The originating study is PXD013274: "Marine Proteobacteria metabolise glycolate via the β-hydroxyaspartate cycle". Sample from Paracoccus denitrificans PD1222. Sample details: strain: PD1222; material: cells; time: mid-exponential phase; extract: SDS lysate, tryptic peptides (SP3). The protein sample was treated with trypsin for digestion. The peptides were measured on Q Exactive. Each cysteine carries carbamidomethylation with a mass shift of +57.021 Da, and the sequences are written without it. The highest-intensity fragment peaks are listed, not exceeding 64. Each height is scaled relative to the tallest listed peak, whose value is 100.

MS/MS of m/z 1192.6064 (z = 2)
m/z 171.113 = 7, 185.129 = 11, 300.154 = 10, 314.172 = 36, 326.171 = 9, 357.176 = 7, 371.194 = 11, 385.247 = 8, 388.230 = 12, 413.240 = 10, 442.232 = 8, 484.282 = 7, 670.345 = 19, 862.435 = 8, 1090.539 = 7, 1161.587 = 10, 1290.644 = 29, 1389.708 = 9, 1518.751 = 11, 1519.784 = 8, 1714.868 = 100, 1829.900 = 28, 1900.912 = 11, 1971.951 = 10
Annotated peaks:
mz,ion
388.230,y3 +VNR
862.435,y7
1090.539,y9 +EV
1161.587,y10 +A
1290.644,y11 +E
1389.708,y12 +V
1518.751,y13 +E
1714.868,y15 +PV
1829.900,y16 +D
1900.912,y17 +A
1971.951,y18 +A
185.129,b2 +IA
314.172,b3 +E
413.240,b4 +V
484.282,b5 +A
670.345,b7 +AD
385.247,a4
171.113,int(VA)
300.154,int(AEV)
326.171,int(PVE)
357.176,int(VAAD)
371.194,int(AEVA)
Proposed sequence: IAEVAADPVEVEAEVTEMIVNR (prob. 0.99)
Modifications: none | Molecular formula: C102H170N26O37S | Theoretical neutral mass: 2383.1941 Da | Mass error: +1.7 ppm | Observed mass: 2383.198 Da | Residues the ladder does not order: I1-A2, P8-V9, E14-V15, T16-I19, V20-R22